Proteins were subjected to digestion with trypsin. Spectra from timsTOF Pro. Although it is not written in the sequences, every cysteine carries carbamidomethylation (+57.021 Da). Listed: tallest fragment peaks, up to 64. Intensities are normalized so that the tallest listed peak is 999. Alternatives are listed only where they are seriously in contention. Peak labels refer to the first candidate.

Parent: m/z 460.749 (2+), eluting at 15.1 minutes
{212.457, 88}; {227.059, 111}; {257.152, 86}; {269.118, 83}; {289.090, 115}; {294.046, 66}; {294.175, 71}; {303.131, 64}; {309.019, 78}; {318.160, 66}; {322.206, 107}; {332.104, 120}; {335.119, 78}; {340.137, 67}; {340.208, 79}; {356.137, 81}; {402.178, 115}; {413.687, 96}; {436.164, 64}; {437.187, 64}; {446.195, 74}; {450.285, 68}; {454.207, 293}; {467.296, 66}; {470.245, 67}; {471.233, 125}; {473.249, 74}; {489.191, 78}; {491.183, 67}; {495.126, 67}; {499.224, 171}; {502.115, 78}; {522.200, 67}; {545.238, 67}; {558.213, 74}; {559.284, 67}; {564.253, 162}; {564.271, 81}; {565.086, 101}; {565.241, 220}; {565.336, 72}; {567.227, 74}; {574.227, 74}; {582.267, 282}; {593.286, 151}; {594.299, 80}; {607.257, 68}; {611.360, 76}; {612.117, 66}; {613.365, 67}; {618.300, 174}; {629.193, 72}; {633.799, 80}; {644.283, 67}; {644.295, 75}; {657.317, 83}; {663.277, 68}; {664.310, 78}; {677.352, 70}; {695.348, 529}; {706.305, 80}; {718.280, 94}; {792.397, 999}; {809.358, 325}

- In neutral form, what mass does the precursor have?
  919.483 Da, i.e. (m/z − 1.00728) × 2.

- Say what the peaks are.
  294.175,y2
454.207,y3
582.267,y4
695.348,y5
792.397,y6
467.296,b4
437.187,y3-NH3
564.253,y4-H2O
565.241,y4-NH3
322.206,b3-NH3
402.178,IQC internal
436.164,QCF internal

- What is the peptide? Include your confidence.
  - KPIQCFK	95%

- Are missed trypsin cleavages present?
  Zero.

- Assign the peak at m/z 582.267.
  m/z 582.267 is due to y4, that is, the last 4 residues (QCFK), charge 1+.